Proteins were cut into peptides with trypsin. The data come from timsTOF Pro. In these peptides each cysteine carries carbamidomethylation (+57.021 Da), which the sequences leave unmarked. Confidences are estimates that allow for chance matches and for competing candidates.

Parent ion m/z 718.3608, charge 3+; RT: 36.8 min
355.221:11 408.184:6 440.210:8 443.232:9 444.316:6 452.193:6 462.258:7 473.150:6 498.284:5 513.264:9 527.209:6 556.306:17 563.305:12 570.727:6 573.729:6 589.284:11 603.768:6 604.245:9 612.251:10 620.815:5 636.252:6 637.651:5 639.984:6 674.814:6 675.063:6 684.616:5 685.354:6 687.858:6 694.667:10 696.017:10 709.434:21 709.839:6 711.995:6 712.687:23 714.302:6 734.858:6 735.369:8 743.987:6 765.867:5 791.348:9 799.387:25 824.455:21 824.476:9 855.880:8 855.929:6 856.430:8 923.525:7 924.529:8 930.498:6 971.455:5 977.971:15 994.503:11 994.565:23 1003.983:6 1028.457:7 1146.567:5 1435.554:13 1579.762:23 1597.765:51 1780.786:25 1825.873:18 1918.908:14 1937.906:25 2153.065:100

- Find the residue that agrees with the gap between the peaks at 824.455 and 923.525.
  gap=99.070; residue=valine (V); residue mass=99.068

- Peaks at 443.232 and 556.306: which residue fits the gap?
  The residue matching the gap of 113.074 is leucine or isoleucine (L/I), residue mass 113.084.

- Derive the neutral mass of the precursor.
  Take the m/z, subtract 1.00728, multiply what remains by 3, and you get 2152.061 Da.

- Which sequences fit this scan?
  AKQDIEGGNDMAVDHQALLK
P(correct): 99%

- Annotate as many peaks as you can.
  355.221 -> y6(2+), 443.232 -> b4, 444.316 -> y4, 556.306 -> b5, 563.305 -> y10(2+), 620.815 -> y11(2+), 685.354 -> b6, 709.434 -> y6, 712.687 -> precursor-NH3(3+), 714.302 -> b14-NH3(2+), 734.858 -> y14(2+), 791.348 -> b15(2+), 799.387 -> b8, 824.455 -> y7, 855.929 -> y16(2+), 856.430 -> y16(2+) M+1, 923.525 -> y8, 924.529 -> y8 M+1, 994.565 -> y9, 1003.983 -> b19(2+), 1028.457 -> b10, 1579.762 -> y15-H2O, 1597.765 -> y15, 1780.786 -> b17, 1825.873 -> y17, 2153.065 -> precursor

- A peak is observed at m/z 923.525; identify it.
  It is y8 at m/z 923.525: the last 8 residues (VDHQALLK), charge 1+.

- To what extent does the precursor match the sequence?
  Against the calculated m/z of 718.3600, the error is +1.1 ppm.

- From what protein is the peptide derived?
  EF-hand domain-containing protein (GSONMT00017404001, A0A060XRA7, Oncorhynchus mykiss), residues 119 to 138 (other genes whose proteins hold it: 7).

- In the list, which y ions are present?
  y4, y6, y7, y8, y9, y10, y11, y14, y15, y16 and y17.